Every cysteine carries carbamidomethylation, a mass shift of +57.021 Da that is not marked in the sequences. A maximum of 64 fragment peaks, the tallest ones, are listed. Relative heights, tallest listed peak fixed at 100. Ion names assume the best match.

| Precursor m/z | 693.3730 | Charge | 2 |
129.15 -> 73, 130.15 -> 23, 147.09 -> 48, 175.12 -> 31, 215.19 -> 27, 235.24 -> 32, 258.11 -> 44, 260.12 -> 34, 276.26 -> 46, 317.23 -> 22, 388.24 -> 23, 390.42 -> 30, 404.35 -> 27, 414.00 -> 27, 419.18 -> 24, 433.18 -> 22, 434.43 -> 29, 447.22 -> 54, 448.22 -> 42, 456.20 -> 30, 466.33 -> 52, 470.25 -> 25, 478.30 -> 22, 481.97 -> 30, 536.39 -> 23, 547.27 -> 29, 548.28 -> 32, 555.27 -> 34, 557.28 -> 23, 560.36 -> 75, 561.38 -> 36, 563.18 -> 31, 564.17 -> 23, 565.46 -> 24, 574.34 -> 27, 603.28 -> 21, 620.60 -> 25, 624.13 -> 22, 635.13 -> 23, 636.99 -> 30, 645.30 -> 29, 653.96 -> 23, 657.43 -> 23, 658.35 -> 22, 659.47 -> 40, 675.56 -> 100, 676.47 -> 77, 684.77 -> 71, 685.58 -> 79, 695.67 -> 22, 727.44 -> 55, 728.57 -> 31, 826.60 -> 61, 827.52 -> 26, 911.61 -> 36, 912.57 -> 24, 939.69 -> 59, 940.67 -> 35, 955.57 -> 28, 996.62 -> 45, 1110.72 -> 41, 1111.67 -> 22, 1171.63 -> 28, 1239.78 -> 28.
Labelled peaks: 147.09 -> y1 +K, 276.26 -> y2 +E, 390.42 -> y3 +N, 447.22 -> y4 +G, 560.36 -> y5 +L, 659.47 -> y6 +V, 636.99 -> y11²⁺, 727.44 -> b6, 826.60 -> b7 +V, 414.00 -> b7²⁺, 939.69 -> b8 +L, 996.62 -> b9 +G, 1110.72 -> b10 +N, 1239.78 -> b11 +E, 620.60 -> b11²⁺, 129.15 -> y1-H2O, 470.25 -> b4 or b8²⁺, 684.77 -> precursor-H2O²⁺, 561.38 -> y5 isotope, 728.57 -> b6 isotope, 827.52 -> b7 isotope, 940.67 -> b8 isotope, 1111.67 -> b10 isotope
Best match: IREAQEVLGNEK, probability 99%
PTMs: none; Elemental formula: C58H100N18O21; Precursor error: +0.3 ppm; Backbone bonds with an ion: 7 of 11; Protein's organism: Toxoplasma gondii; Observed mass: 1384.731 Da; Order not shown by the fragments: R2-E6

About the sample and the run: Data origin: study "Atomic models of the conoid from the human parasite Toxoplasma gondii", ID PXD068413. The sample analysed here came from Toxoplasma gondii. Digested with trypsin. What were the spectra measured on? Orbitrap Eclipse. Fragment m/z values are accurate only to about 0.5.